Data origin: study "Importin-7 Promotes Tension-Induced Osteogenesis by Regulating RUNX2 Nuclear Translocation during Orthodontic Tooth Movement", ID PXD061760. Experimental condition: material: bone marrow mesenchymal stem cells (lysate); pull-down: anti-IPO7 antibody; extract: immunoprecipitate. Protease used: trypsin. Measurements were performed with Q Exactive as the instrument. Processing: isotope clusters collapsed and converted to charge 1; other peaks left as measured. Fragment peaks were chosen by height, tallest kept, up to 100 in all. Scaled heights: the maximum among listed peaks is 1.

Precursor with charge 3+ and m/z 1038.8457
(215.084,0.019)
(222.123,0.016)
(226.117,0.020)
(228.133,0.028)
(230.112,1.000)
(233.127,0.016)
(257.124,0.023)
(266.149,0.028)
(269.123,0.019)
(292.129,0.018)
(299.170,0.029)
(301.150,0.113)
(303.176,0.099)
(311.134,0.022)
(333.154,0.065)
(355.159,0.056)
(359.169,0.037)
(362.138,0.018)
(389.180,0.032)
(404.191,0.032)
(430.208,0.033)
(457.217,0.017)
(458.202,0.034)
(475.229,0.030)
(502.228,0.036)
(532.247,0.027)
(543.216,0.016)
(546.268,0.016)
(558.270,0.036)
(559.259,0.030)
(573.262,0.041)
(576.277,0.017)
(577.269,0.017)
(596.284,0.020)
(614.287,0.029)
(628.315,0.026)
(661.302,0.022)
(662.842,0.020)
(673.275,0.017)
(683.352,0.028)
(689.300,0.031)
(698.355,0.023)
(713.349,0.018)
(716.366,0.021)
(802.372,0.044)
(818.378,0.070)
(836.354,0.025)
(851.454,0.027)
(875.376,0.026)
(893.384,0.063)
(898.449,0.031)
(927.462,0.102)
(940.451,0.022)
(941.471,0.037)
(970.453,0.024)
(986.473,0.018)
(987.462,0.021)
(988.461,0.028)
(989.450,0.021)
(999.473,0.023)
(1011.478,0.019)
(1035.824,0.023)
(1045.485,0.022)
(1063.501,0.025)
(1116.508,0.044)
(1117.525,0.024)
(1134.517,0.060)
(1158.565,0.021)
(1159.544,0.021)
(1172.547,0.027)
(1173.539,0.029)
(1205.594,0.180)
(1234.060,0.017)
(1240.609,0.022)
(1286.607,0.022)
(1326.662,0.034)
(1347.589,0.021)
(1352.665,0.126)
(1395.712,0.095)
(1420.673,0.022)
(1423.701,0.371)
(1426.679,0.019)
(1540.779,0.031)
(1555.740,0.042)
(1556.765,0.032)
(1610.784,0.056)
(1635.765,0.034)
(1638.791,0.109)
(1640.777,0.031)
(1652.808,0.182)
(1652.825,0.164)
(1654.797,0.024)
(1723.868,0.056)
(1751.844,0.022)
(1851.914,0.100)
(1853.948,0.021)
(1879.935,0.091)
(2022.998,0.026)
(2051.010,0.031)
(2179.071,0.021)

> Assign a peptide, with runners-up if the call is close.
FGQAATMEGIGAIGGTPPAFNRPAPGAEFAPN (almost certain, 99%)

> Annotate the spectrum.
226.117 is int(APG) | 228.133 is int(GIG) | 230.112 is y2 | 257.124 is int(GQA) | 266.149 is int(PPA) | 299.170 is int(GIGA) | 301.150 is y3 | 333.154 is b3 | 355.159 is int(PGAE) | 362.138 is int(TME) | 404.191 is b4 | 430.208 is y4-H2O | 457.217 is b5-H2O | 458.202 is b5-NH3 | 475.229 is b5 | 502.228 is int(PGAEF) | 558.270 is b6-H2O | 559.259 is b6-NH3 | 573.262 is int(PGAEFA) | 576.277 is b6 | 577.269 is y5 | 689.300 is b7-H2O | 802.372 is y8 | 836.354 is b8 | 875.376 is b9-H2O | 893.384 is b9 | 970.453 is y10 | 988.461 is b10-H2O | 989.450 is b10-NH3 | 1045.485 is b11-H2O | 1063.501 is b11 | 1116.508 is b12-H2O | 1134.517 is b12 | 1205.594 is b25++ | 1240.609 is y12 | 1286.607 is b14-H2O | 1555.740 is y15 | 1635.765 is y16-NH3 | 1638.791 is b18-H2O | 1652.825 is y16

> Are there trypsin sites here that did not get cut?
No missed sites.

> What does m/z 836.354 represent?
Identity of m/z 836.354: b8 - the first 8 residues (FGQAATME), charge 1+.